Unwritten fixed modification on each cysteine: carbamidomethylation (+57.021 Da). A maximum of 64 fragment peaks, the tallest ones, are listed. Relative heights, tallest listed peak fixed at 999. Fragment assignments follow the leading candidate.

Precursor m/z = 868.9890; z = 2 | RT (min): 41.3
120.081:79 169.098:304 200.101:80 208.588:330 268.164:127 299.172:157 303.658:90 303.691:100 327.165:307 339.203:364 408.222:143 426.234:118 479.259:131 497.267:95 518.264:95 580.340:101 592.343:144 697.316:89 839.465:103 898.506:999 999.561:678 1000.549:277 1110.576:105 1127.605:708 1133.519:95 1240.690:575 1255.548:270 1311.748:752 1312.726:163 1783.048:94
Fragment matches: 518.264 y6+; 999.561 y11+; 1127.605 y12+; 1240.690 y13+; 1311.748 y14+; 327.165 b4+; 426.234 b5+; 497.267 b6+; 1110.576 y12-NH3+; 408.222 b5-H2O+; 479.259 b6-H2O+; 592.343 b7-H2O+; 299.172 a4+; 169.098 PA internal; 200.101 QA internal; 268.164 PAV internal; 339.203 PAVA internal; 580.340 PAVALQ internal
Candidate peptides: {"GTPAVALQAPLTVSAGAGR": "good"}
PTMs: none; Elemental formula: C75H129N23O24; Calculated monoisotopic mass: 1735.9581 Da; Error: +3.1 ppm; Matched intensity: 65%

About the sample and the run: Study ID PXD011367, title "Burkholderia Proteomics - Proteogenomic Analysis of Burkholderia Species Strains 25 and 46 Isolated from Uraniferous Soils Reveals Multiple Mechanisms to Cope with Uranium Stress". The biological source of the sample is Burkholderia sp. H5.7(2011). Recorded for this sample: strain: SRS-46; genome: SAMN08567954; material: cells; treatment: uranyl nitrate; dose: 1000 µM uranium; time: 1 day; medium: 4 M medium with 0.04% yeast extract. Proteolysis: trypsin. Instrument: Q Exactive.